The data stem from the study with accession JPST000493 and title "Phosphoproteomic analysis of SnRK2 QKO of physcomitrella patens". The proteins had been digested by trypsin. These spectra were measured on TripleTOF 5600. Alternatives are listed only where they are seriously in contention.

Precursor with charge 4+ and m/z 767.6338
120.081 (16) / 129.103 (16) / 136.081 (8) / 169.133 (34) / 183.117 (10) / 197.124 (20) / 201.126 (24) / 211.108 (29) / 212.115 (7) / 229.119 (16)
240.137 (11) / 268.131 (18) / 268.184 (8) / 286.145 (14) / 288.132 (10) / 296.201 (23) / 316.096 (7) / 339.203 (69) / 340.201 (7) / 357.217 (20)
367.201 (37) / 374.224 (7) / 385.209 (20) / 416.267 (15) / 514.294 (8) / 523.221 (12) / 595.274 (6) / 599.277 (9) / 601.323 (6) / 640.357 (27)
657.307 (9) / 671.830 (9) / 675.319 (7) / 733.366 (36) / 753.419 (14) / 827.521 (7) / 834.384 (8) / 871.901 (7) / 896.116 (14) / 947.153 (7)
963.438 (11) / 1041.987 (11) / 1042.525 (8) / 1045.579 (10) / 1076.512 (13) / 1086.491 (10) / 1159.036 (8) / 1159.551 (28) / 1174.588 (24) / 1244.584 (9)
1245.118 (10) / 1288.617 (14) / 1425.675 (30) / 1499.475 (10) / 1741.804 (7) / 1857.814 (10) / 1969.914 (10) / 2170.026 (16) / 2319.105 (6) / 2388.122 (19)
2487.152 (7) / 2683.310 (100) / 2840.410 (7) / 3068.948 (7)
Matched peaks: 416.27 [y3], 640.36 [y5], 1174.59 [y9], 1288.62 [y10], 1425.68 [y11], 1741.80 [y14], 1969.91 [y16], 657.31 [y16³⁺], 1041.99 [y17²⁺], 2170.03 [y18], 1159.04 [y19²⁺], 2388.12 [y20], 2487.15 [y21], 2683.31 [y23], 947.15 [y25³⁺], 229.12 [b2], 286.15 [b3], 385.21 [b4], 1076.51 [y18-H2O²⁺], 211.11 [b2-H2O], 268.13 [b3-H2O], 367.20 [b4-H2O], 201.13 [a2], 357.22 [a4], 120.08 [F immonium]
ID: EVGVPVVAFSLLDNSDHNEYEISHQLR
Estimated probability: 0.99
Modified residues: none; Chemical formula: C135H207N37O45; Calculated mass: 3066.5047 Da; Error: +0.5 ppm; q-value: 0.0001